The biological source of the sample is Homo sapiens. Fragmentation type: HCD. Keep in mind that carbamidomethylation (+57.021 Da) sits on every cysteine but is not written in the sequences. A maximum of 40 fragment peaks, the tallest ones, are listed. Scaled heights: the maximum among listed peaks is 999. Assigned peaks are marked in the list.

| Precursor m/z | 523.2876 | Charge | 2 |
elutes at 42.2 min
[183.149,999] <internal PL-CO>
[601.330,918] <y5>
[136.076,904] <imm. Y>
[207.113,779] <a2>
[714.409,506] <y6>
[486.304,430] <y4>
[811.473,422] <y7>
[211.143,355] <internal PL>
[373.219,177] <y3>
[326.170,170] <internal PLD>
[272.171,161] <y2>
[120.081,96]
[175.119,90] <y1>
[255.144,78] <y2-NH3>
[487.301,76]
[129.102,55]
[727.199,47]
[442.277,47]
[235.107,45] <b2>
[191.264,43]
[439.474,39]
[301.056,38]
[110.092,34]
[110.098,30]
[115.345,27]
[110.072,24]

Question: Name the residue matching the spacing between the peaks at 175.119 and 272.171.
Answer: Taking the difference yields 97.052, in agreement with proline (P), residue mass 97.053.

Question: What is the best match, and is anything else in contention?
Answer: AYPLDLTPR (very high)